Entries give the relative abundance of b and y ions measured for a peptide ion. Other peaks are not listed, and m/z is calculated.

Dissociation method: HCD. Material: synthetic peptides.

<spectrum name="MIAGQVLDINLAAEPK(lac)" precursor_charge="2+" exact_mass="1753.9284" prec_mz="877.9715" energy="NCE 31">
<mz_array>219.134 245.132 316.169 445.229 464.261 501.249 516.266 587.304 600.317 828.428 927.515 1042.542 1155.626 1254.694 1439.756 1439.774 1510.811</mz_array>
<intensity_array>9 81 57 33 5 5 30 76 25 16 4 46 100 50 6 6 35</intensity_array>
<ion>"y1" "b2" "b3" "y3" "y8++" "b5" "y4" "y5" "b6" "b8" "y8" "y9" "y10" "y11" "b14" "y13" "y14"</ion>
</spectrum>

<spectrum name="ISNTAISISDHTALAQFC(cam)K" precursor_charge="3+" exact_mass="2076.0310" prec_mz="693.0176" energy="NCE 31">
<mz_array>147.113 201.123 307.143 315.166 416.214 454.212 487.251 538.271 582.270 595.785 600.335 639.301 653.308 656.331 695.843 739.359 748.391 766.392 795.901 812.420 831.419 837.429 881.943 938.476 938.965 1002.510 1075.535 1190.562 1277.594 1311.654 1390.678 1477.710 1590.794</mz_array>
<intensity_array>39 100 56 19 18 64 21 36 30 4 12 50 28 9 7 50 25 22 89 7 60 55 32 31 9 3 18 11 59 6 6 16 12</intensity_array>
<ion>"y1" "b2" "y2" "b3" "b4" "y3" "b5" "y9++" "y4" "y10++" "b6" "y11++" "y5" "b13++" "y12++" "y13++" "b15++" "y6" "y14++" "b16++" "y15++" "y7" "y16++" "y8" "y17++" "b10" "y9" "y10" "y11" "b13" "y12" "y13" "y14"</ion>
</spectrum>

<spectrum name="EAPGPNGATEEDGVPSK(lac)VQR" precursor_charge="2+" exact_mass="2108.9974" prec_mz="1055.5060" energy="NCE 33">
<mz_array>175.119 303.178 402.246 689.394 786.447 885.515 942.537 1057.564 1186.606 1315.649 1416.697 1487.734 1544.755</mz_array>
<intensity_array>10 6 7 4 100 5 33 14 15 16 25 6 22</intensity_array>
<ion>"y1" "y2" "y3" "y5" "y6" "y7" "y8" "y9" "y10" "y11" "y12" "y13" "y14"</ion>
</spectrum>

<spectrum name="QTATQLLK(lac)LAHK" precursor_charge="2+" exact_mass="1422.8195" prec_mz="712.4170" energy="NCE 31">
<mz_array>147.113 230.114 284.172 301.151 355.209 402.198 447.792 468.293 478.774 511.821 530.257 562.345 597.864 639.364 643.341 668.409 756.425 781.493 894.577 956.541 1022.636 1069.625 1123.683 1140.662 1194.720 1295.768</mz_array>
<intensity_array>49 85 77 22 47 17 1 42 1 4 13 15 12 28 6 75 4 80 100 1 27 1 40 1 58 3</intensity_array>
<ion>"y1" "b2" "y2" "b3" "y3" "b4" "y7++" "y4" "b8++" "y8++" "b5" "y9++" "y10++" "b11++" "b6" "y5" "b7" "y6" "y7" "b8" "y8" "b9" "y9" "b10" "y10" "y11"</ion>
</spectrum>

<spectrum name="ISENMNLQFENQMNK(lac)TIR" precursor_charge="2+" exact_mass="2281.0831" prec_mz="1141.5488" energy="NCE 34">
<mz_array>175.119 201.123 288.203 389.251 444.209 575.249 589.367 689.292 703.410 802.376 834.450 962.509 1076.552 1205.594 1352.663 1480.721 1593.805 1707.848</mz_array>
<intensity_array>40 11 11 27 10 12 14 16 26 7 27 20 57 64 100 70 27 35</intensity_array>
<ion>"y1" "b2" "y2" "y3" "b4" "b5" "y4" "b6" "y5" "b7" "y6" "y7" "y8" "y9" "y10" "y11" "y12" "y13"</ion>
</spectrum>

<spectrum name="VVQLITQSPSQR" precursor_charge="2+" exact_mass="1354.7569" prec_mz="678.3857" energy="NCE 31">
<mz_array>175.119 199.144 303.178 327.203 351.680 402.204 440.287 487.262 553.371 574.294 654.419 702.353 803.401 916.485 1029.569 1157.627</mz_array>
<intensity_array>97 27 8 90 2 3 37 51 4 42 4 32 100 62 49 14</intensity_array>
<ion>"y1" "b2" "y2" "b3" "y6++" "y7++" "b4" "y4" "b5" "y5" "b6" "y6" "y7" "y8" "y9" "y10"</ion>
</spectrum>